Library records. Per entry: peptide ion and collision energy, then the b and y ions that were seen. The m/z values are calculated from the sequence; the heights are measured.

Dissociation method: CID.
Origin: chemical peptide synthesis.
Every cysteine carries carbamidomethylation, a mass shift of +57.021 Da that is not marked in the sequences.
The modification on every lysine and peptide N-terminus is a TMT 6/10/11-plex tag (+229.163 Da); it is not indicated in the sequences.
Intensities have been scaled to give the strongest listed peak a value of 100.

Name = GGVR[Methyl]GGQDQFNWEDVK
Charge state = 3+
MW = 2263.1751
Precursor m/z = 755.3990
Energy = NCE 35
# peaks
(287.192, 2) (b1)
(307.203, 2) (b4^2)
(344.213, 10) (b2)
(376.276, 23) (y1)
(428.254, 5) (b7^2)
(443.282, 6) (b3)
(453.250, 2) (y5^2)
(475.344, 46) (y2)
(485.767, 100) (b8^2)
(549.796, 14) (b9^2)
(583.806, 6) (y7^2)
(590.371, 24) (y3)
(613.398, 4) (b4)
(623.331, 12) (b10^2)
(647.835, 2) (y8^2)
(670.420, 5) (b5)
(680.352, 45) (b11^2)
(705.349, 13) (y9^2)
(719.414, 34) (y4)
(727.441, 25) (b6)
(769.378, 1) (y10^2)
(773.392, 11) (b12^2)
(797.889, 4) (y11^2)
(826.399, 6) (y12^2)
(837.913, 24) (b13^2)
(855.500, 2) (b7)
(895.426, 85) (b14^2)
(905.493, 24) (y5)
(911.458, 2) (y13^2)
(944.961, 10) (b15^2)
(960.992, 4) (y14^2)
(970.527, 11) (b8)
(989.503, 4) (y15^2)
(1019.536, 16) (y6)
(1098.585, 4) (b9)
(1166.604, 5) (y7)
(1245.654, 3) (b10)
(1294.663, 15) (y8)
(1359.697, 2) (b11)
(1651.791, 1) (y12)

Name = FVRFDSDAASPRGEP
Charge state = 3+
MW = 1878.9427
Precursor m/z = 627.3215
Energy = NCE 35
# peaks
(316.708, 6) (b3^2)
(377.239, 2) (b1)
(447.755, 90) (b5^2)
(476.307, 4) (b2)
(491.271, 6) (b6^2)
(548.785, 100) (b7^2)
(551.244, 4) (y11^2)
(555.289, 6) (y5)
(584.303, 10) (b8^2)
(619.822, 4) (b9^2)
(642.321, 6) (y6)
(663.338, 12) (b10^2)
(713.358, 10) (y7)
(752.363, 2) (y14^2)
(784.395, 41) (y8)
(882.947, 2) (b14^2)
(986.454, 20) (y10)

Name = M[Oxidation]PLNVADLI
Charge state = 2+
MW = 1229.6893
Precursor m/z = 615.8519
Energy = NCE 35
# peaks
(245.186, 9) (y2)
(360.213, 6) (y3)
(377.206, 16) (b1)
(431.250, 6) (y4)
(530.318, 9) (y5)
(587.342, 75) (b3)
(644.361, 6) (y6)
(701.385, 12) (b4)
(800.454, 22) (b5)
(854.498, 9) (y8)
(871.491, 16) (b6)
(986.518, 100) (b7)

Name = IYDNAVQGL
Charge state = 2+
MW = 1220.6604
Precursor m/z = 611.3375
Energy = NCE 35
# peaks
(189.123, 3) (y2)
(317.182, 37) (y3)
(343.254, 3) (b1)
(416.250, 6) (y4)
(487.287, 3) (y5)
(506.318, 1) (b2)
(735.387, 4) (b4)
(806.425, 50) (b5)
(879.421, 1) (y8)
(905.493, 100) (b6)
(1033.552, 9) (b7)
(1090.573, 4) (b8)

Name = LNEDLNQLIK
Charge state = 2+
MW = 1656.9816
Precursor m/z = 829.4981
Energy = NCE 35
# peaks
(343.254, 23) (b1)
(376.276, 54) (y1)
(457.297, 13) (b2)
(489.360, 29) (y2)
(586.340, 19) (b3)
(601.353, 2) (y8^2)
(602.444, 17) (y3)
(701.367, 100) (b4)
(730.502, 10) (y4)
(814.451, 19) (b5)
(844.545, 13) (y5)
(928.494, 15) (b6)
(957.629, 75) (y6)
(1056.552, 27) (b7)
(1072.656, 17) (y7)
(1169.636, 37) (b8)
(1201.699, 12) (y8)
(1282.720, 48) (b9)
(1315.742, 25) (y9)